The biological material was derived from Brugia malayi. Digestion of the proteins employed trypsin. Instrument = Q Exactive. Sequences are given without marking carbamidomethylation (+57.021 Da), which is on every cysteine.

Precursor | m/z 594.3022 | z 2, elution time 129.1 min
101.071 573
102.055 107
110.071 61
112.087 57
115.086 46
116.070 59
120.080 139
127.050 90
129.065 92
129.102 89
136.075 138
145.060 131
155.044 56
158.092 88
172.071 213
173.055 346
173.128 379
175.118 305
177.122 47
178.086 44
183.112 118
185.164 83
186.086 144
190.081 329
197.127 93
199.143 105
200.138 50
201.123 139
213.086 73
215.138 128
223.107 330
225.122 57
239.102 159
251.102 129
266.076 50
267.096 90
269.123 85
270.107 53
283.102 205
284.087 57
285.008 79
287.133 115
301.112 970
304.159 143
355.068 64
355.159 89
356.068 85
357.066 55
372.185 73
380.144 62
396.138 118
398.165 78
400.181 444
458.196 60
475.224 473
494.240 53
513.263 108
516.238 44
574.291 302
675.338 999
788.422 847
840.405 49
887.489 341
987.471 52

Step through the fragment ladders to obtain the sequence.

For the precursor at m/z 594.3022 in charge state 2+, the neutral mass is 1186.590 Da.

y ladder as read from the C-terminus, with water plus a proton (19.018) as the base:
y1 175.118: +156.100 = R
y2 304.159: +129.041 = E
y4 475.224: +171.065 = a mass that would fit G + N
y5 574.291: +99.067 = V
y6 675.338: +101.047 = T
y7 788.422: +113.084 = L/I
y8 887.489: +99.067 = V
From the last y ion to the whole peptide (MH+): 300.11 = a mass that would fit H + Y, or N + W

The b-ion series, read from the N-terminus, with a start of 1.007 (one proton):
b2 173.055: +172.048 = a mass that would fit D + G
b3 301.112: +128.057 = Q
b4 400.181: +99.069 = V
b5 513.263: +113.082 = L/I

Result: [172.048 Da]QVLTV[171.065 Da]ER, incomplete where a mass is shown. L = Leu or Ile.

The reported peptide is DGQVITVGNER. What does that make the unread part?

172.048 Da is DG, whose residues add up to 172.048.
171.065 Da is GN, whose residues add up to 171.064.
Its calculated mass is 1186.594 Da, and the precursor gives 1186.590.

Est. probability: 99%
Labelled peaks:
- 101.071: imm(Q)
- 102.055: imm(E)
- 112.087: imm(R-NH3)
- 145.060: a2
- 155.044: b2-H2O
- 158.092: y1-NH3
- 172.071: internal GN
- 173.055: b2
- 173.128: internal TV-CO
- 175.118: y1
- 183.112: internal TV-H2O
- 186.086: internal GQ
- 197.127: internal IT-H2O
- 201.123: internal TV
- 215.138: internal IT
- 283.102: b3-H2O
- 284.087: b3-NH3
- 287.133: y2-NH3
- 301.112: b3
- 304.159: y2
- 372.185: a4
- 400.181: b4
- 458.196: y4-NH3
- 475.224: y4
- 513.263: b5
- 574.291: y5
- 675.338: y6
- 788.422: y7
- 887.489: y8